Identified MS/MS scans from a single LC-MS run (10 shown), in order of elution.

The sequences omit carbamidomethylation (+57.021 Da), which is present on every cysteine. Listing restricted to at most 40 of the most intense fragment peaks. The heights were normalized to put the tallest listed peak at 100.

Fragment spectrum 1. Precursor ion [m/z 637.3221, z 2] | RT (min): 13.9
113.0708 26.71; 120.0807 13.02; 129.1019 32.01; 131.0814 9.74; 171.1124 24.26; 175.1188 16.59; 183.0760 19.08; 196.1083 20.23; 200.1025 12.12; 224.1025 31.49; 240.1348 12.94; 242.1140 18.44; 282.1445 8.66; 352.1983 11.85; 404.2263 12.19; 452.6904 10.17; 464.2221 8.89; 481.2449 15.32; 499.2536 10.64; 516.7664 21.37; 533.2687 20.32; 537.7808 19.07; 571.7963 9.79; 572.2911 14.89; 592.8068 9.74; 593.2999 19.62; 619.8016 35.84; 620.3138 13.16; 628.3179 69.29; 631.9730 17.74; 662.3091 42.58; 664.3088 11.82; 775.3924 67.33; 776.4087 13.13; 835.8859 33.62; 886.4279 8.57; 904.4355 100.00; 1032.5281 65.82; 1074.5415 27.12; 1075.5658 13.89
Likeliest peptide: [Acetyl]-AQKELEEQTR, almost certain, 99%
Modifications: acetylation on the N-terminus | Molecular formula: C52H88N16O21 | Mass error: -1.1 ppm
Peak annotations: 175.12 -> y1 | 224.10 -> b2-H2O | 242.11 -> b2 | 352.20 -> b3-H2O | 404.23 -> y3 | 481.24 -> b4-H2O | 499.25 -> b4 | 516.77 -> y8 2+ | 533.27 -> y4 | 571.80 -> y9-H2O 2+ | 572.29 -> y9-NH3 2+ | 628.32 -> parent-H2O 2+ | 662.31 -> y5 | 775.39 -> y6 | 886.43 -> y7-H2O | 904.44 -> y7 | 1032.53 -> y8

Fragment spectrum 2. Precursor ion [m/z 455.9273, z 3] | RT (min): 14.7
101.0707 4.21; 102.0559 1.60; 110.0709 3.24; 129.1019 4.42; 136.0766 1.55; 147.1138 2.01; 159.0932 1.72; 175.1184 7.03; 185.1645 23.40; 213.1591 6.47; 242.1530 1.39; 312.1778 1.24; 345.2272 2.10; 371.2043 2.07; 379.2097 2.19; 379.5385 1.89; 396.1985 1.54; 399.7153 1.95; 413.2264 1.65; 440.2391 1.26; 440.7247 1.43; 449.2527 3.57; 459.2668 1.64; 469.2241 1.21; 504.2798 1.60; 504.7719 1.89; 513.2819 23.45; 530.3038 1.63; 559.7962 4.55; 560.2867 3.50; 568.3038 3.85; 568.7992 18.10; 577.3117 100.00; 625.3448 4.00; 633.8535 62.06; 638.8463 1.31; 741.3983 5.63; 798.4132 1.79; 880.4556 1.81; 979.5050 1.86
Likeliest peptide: VLQQRPNANAVR, almost certain, 99%
Modifications: none | Molecular formula: C57H100N22O17 | Mass error: -2.6 ppm
Peak annotations: 101.07 -> imm. Q | 175.12 -> y1 | 185.16 -> a2 | 213.16 -> b2 | 345.23 -> y3 | 371.20 -> y7 2+ | 413.23 -> int. QQR | 449.25 -> y8 2+ | 459.27 -> y4 | 504.77 -> y9-NH3 2+ | 513.28 -> y9 2+ | 530.30 -> y5 | 568.80 -> y10-NH3 2+ | 577.31 -> y10 2+ | 625.34 -> y11-NH3 2+ | 633.85 -> y11 2+ | 741.40 -> y7

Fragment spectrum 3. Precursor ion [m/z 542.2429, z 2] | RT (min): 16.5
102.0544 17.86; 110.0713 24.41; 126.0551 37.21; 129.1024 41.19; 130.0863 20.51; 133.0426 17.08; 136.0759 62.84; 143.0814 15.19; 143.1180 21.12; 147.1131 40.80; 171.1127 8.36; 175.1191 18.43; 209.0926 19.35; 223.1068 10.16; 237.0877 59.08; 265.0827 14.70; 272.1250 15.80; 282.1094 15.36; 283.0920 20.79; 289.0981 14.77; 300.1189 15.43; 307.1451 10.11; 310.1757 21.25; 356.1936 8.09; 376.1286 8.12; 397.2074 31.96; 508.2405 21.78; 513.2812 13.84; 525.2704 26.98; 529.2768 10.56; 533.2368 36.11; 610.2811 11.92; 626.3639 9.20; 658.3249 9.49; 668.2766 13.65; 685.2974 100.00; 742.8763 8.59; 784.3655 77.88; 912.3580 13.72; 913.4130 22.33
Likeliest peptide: [Acetyl]-QEVCQSYK, almost certain, 99%
Modifications: acetylation on the N-terminus | Molecular formula: C45H70N12O17S | Mass error: +0.9 ppm
Peak annotations: 102.05 -> imm. E | 129.10 -> y1-H2O | 130.09 -> y1-NH3 | 133.04 -> imm. C(cam) | 136.08 -> imm. Y | 143.08 -> a1 | 147.11 -> y1 | 272.13 -> a2 | 282.11 -> b2-H2O | 283.09 -> b2-NH3 | 289.10 -> int. CQ | 300.12 -> b2 | 310.18 -> y2 | 376.13 -> int. CQS | 397.21 -> y3 | 508.24 -> y4-NH3 | 525.27 -> y4 | 533.24 -> parent-H2O 2+ | 668.28 -> y5-NH3 | 685.30 -> y5 | 784.37 -> y6 | 913.41 -> y7

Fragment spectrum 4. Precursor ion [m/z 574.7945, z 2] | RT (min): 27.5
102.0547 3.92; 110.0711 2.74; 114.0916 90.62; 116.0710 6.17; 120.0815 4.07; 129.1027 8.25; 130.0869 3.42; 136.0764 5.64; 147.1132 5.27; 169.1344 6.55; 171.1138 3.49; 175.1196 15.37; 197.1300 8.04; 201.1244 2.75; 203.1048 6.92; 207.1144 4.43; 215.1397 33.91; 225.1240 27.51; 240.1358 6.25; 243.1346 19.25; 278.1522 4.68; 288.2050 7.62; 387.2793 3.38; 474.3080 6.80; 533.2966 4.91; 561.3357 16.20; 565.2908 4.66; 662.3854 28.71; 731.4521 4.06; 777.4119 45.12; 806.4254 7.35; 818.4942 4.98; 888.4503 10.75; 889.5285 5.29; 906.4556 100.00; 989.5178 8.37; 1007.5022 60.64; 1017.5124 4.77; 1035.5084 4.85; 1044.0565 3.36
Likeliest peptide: [Acetyl]-VTEDTSSVLR, almost certain, 99%
Modifications: acetylation on the N-terminus | Molecular formula: C47H81N13O20 | Mass error: +2.1 ppm
Peak annotations: 102.05 -> imm. E | 114.09 -> a1 | 175.12 -> y1 | 215.14 -> a2 | 225.12 -> b2-H2O | 243.13 -> b2 | 288.21 -> y2 | 474.31 -> y4 | 561.34 -> y5 | 662.39 -> y6 | 777.41 -> y7 | 888.45 -> y8-H2O | 906.46 -> y8 | 1007.50 -> y9

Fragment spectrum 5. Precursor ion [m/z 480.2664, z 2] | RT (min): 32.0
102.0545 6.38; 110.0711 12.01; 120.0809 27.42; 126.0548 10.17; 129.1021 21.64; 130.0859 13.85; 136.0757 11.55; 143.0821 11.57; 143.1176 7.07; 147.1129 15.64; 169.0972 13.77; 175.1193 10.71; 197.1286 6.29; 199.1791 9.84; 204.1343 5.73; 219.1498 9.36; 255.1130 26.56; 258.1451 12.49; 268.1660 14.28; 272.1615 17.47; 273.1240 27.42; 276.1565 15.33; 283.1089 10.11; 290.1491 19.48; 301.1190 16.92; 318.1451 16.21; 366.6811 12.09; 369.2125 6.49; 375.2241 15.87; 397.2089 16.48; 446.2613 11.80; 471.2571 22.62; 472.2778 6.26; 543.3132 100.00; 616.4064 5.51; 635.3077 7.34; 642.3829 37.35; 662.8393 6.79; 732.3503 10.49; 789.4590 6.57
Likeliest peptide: [Acetyl]-QFVPAVEK, almost certain, 99%
Modifications: acetylation on the N-terminus | Molecular formula: C45H70N10O13 | Mass error: +6.1 ppm
Peak annotations: 102.05 -> imm. E | 120.08 -> imm. F | 129.10 -> y1-H2O | 130.09 -> y1-NH3 | 143.08 -> a1 | 147.11 -> y1 | 169.10 -> int. PA | 197.13 -> int. VP | 258.15 -> y2-H2O | 268.17 -> int. VPA | 272.16 -> y5 2+ | 276.16 -> y2 | 290.15 -> a2 | 301.12 -> b2-NH3 | 318.15 -> b2 | 375.22 -> y3 | 397.21 -> int. PAVE | 446.26 -> y4 | 471.26 -> parent-H2O 2+ | 543.31 -> y5 | 642.38 -> y6 | 789.46 -> y7

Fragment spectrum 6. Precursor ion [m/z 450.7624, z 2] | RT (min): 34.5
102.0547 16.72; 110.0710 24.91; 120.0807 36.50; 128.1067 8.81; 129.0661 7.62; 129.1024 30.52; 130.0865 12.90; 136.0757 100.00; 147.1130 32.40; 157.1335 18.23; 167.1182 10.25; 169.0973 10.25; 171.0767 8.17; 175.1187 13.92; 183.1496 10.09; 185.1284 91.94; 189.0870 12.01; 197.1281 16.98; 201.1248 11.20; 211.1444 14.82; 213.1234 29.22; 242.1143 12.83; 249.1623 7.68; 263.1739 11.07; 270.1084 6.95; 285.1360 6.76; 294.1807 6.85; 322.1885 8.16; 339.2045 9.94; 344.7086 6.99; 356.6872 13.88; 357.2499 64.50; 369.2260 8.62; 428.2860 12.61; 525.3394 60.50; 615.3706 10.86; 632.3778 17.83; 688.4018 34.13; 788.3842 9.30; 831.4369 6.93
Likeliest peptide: [Acetyl]-GLYPAPLK, almost certain, 99%
Modifications: acetylation on the N-terminus | Molecular formula: C44H69N9O11 | Mass error: -1.6 ppm
Peak annotations: 129.10 -> y1-H2O | 130.09 -> y1-NH3 | 136.08 -> imm. Y | 147.11 -> y1 | 169.10 -> int. PA | 183.15 -> int. PL-CO | 185.13 -> a2 | 211.14 -> int. PL | 213.12 -> b2 | 263.17 -> y5 2+ | 344.71 -> y6 2+ | 357.25 -> y3 | 428.29 -> y4 | 525.34 -> y5 | 688.40 -> y6

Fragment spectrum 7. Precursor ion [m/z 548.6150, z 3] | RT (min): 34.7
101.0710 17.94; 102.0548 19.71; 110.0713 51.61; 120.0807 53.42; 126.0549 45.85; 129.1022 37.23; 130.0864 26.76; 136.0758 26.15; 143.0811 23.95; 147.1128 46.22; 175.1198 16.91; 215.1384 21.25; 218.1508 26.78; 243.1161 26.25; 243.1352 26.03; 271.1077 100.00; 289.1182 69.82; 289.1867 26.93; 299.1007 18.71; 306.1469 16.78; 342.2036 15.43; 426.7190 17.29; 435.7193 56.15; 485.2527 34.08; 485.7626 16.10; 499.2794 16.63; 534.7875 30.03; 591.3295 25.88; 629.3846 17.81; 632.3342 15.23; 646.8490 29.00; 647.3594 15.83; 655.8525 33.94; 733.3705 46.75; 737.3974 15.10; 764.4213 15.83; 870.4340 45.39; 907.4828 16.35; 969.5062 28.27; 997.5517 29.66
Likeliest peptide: [Acetyl]-QYELVVHTDIDAAK, almost certain, 99%
Modifications: acetylation on the N-terminus | Molecular formula: C73H114N18O25 | Mass error: +1.8 ppm
Peak annotations: 101.07 -> imm. Q | 102.05 -> imm. E | 110.07 -> imm. H | 129.10 -> y1-H2O | 130.09 -> y1-NH3 | 136.08 -> imm. Y | 143.08 -> a1 | 147.11 -> y1 | 215.14 -> int. EL-CO | 218.15 -> y2 | 243.14 -> int. EL | 289.19 -> y3 | 306.15 -> a2 | 342.20 -> int. ELV | 426.72 -> y8-H2O 2+ | 435.72 -> y8 2+ | 485.25 -> y9 2+ | 499.28 -> y5-H2O | 534.79 -> y10 2+ | 591.33 -> y11 2+ | 632.33 -> y6 | 646.85 -> y12-H2O 2+ | 655.85 -> y12 2+ | 733.37 -> y7 | 870.43 -> y8 | 969.51 -> y9

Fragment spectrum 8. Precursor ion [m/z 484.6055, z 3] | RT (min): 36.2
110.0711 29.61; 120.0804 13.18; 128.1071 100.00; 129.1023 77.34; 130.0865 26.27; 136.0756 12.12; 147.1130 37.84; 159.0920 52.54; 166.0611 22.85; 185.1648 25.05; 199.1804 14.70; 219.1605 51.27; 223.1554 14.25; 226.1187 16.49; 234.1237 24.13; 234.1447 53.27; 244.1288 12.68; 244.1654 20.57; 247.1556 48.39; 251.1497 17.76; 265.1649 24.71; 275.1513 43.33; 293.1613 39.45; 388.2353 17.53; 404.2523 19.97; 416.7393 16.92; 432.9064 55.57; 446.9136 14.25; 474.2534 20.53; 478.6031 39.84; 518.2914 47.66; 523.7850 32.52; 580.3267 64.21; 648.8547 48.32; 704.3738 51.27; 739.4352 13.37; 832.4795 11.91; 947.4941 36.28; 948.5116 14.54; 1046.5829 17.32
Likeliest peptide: [Acetyl]-IHLVDKWNGLSK, almost certain, 99%
Modifications: acetylation on the N-terminus | Molecular formula: C67H106N18O18 | Mass error: +1.0 ppm
Peak annotations: 110.07 -> imm. H | 128.11 -> a1 | 129.10 -> y1-H2O | 130.09 -> y1-NH3 | 147.11 -> y1 | 159.09 -> imm. W | 223.16 -> int. HL-CO | 234.14 -> y2 | 244.13 -> int. DK | 251.15 -> int. HL | 265.16 -> a2 | 275.15 -> b2-H2O | 293.16 -> b2 | 388.24 -> b3-H2O | 404.25 -> y4 | 416.74 -> y7 2+ | 432.91 -> y11 3+ | 474.25 -> y8 2+ | 478.60 -> parent-H2O 3+ | 518.29 -> y5 | 523.79 -> y9 2+ | 580.33 -> y10 2+ | 648.85 -> y11 2+ | 704.37 -> y6 | 832.48 -> y7 | 947.49 -> y8

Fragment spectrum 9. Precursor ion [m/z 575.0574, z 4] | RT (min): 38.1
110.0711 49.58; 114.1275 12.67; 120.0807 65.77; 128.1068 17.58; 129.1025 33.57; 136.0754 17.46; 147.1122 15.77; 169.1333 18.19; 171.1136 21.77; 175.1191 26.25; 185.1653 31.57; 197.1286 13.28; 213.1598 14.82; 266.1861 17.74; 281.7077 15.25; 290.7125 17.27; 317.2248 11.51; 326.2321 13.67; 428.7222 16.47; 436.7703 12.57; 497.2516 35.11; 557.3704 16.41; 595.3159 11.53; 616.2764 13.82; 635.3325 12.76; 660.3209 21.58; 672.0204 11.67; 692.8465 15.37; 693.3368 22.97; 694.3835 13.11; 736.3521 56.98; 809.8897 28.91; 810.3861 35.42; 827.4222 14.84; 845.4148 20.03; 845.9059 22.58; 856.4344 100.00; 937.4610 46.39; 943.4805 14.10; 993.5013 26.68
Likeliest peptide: [Acetyl]-LKKPVAFSDYIHPVCLPDR, almost certain, 98%
Modifications: acetylation on the N-terminus | Molecular formula: C106H165N27O28S | Mass error: -1.4 ppm
Peak annotations: 110.07 -> imm. H | 120.08 -> imm. F | 128.11 -> a1 | 136.08 -> imm. Y | 169.13 -> int. PV-CO | 171.11 -> int. VA | 175.12 -> y1 | 197.13 -> int. PV | 266.19 -> b2-H2O | 428.72 -> y7 2+ | 497.25 -> y8 2+ | 635.33 -> y10 2+ | 660.32 -> y5 | 672.02 -> y17 3+ | 692.85 -> y11 2+ | 736.35 -> y12 2+ | 809.89 -> y13 2+ | 810.39 -> y13 2+ M+1 | 845.41 -> y14 2+ | 856.43 -> y7 | 943.48 -> y16 2+ | 993.50 -> y8

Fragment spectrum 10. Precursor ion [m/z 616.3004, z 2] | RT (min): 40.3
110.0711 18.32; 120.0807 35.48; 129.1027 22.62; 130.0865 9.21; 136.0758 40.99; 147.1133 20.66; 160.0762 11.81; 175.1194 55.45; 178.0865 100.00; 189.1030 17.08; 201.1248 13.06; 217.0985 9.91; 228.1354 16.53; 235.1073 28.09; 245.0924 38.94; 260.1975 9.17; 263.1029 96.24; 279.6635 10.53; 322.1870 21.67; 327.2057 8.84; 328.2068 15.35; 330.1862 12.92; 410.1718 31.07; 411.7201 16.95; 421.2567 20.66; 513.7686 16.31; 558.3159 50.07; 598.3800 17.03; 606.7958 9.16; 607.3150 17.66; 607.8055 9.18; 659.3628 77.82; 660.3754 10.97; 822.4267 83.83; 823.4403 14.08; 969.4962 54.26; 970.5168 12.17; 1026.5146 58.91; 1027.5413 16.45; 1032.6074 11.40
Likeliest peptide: [Acetyl]-YGFYTHVFR, almost certain, 99%
Modifications: acetylation on the N-terminus | Molecular formula: C61H78N14O14 | Mass error: +3.3 ppm
Peak annotations: 110.07 -> imm. H | 120.08 -> imm. F | 136.08 -> imm. Y | 175.12 -> y1 | 178.09 -> a1 | 235.11 -> a2 | 245.09 -> b2-H2O | 263.10 -> b2 | 279.66 -> y4 2+ | 322.19 -> y2 | 330.19 -> y5 2+ | 410.17 -> b3 | 411.72 -> y6 2+ | 421.26 -> y3 | 558.32 -> y4 | 659.36 -> y5 | 822.43 -> y6 | 969.50 -> y7 | 1026.51 -> y8

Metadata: Sample from Homo sapiens. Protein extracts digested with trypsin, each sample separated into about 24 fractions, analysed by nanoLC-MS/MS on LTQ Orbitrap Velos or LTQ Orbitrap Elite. enzyme=trypsin. Peptide fragmentation: HCD.